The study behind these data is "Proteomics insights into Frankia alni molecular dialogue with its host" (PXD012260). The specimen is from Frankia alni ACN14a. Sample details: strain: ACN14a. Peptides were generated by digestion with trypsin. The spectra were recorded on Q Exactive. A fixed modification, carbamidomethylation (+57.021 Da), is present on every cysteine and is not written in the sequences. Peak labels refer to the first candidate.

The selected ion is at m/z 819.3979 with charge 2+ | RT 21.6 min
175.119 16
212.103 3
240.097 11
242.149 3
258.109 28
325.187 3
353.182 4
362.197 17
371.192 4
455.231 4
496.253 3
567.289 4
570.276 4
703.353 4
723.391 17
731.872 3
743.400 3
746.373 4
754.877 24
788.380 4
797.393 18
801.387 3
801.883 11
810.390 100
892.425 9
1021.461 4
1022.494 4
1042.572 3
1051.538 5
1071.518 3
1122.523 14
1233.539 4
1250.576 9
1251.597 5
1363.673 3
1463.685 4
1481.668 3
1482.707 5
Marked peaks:
* 175.119 = y1
* 240.097 = b2-H2O
* 242.149 = internal QI
* 258.109 = b2
* 353.182 = b3-H2O
* 371.192 = b3
* 455.231 = y8 2+
* 496.253 = y4
* 567.289 = y5
* 570.276 = y10 2+
* 723.391 = y6
* 754.877 = y13 2+
* 810.390 = precursor-H2O 2+
* 892.425 = y8-NH3
* 1071.518 = b9
* 1122.523 = y10-NH3
* 1250.576 = y11-NH3
* 1363.673 = y12-NH3
* 1463.685 = b13
Interpretation: EQIQTEADRATYGR - 99%
Modified residues: none
Error: +0.4 ppm
Matched intensity: 71%
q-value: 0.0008
Protein match: Band 7 domain-containing protein (FRAAL0512, Q0RTB4)
Position in protein: 187-200
Measured neutral mass: 1636.781 Da